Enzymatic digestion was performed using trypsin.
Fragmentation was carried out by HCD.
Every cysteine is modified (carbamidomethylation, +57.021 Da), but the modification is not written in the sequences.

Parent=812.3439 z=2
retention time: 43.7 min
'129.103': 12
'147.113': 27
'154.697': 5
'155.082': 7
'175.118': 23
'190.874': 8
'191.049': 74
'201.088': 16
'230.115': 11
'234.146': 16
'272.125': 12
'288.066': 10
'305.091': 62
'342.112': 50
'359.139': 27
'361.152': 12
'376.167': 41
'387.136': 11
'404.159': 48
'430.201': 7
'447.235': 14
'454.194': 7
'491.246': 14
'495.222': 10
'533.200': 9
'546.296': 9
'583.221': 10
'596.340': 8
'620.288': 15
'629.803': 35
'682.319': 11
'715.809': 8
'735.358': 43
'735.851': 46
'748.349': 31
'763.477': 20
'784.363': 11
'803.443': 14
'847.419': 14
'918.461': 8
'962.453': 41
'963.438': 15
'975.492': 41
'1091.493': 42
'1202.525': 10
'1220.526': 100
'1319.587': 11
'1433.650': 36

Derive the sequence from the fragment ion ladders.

The precursor at m/z 812.3439, charge 2+, has a neutral mass of 1622.673 Da.

y series (read from the C-terminus; start 19.018, water plus a proton):
y1 147.113: +128.095 = K
y2 234.146: +87.033 = S
y4 491.246: +257.100 = a gap that fits A + W, or C(+57.02) + P, or E + Q (order open)
y5 620.288: +129.042 = E
y6 748.349: +128.061 = Q
y7 847.419: +99.070 = V
y8 962.453: +115.034 = D
y9 1091.493: +129.040 = E
y10 1220.526: +129.033 = E
y11 1319.587: +99.061 = V
From the last y ion to the whole peptide (MH+): 304.09 = unidentified residues

From a start of one proton (1.007), the b ions read from the N-terminal end:
b1 191.049: +190.042 = M(+15.99) with the terminal +43.01
b2 305.091: +114.042 = N
b3 404.159: +99.068 = V
b4 533.200: +129.041 = E

Partial sequence: [Carbamyl]-M[Oxidation]NVEEDVQE{257.100}SK.

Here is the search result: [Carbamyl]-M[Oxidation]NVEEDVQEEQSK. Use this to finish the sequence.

257.100: EQ, 257.101 by calculation
Peptide mass: 1622.673 Da (calculated).

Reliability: confident
Peak assignments:
ion	m/z
y1-H2O	129.103
y1	147.113
b1	191.049
y2	234.146
b2-NH3	288.066
b2	305.091
a3	376.167
b3-NH3	387.136
b3	404.159
y4	491.246
b4	533.200
y5	620.288
y6	748.349
y7	847.419
y8	962.453
y9	1091.493
y10-H2O	1202.525
y10	1220.526
y11	1319.587
y12	1433.650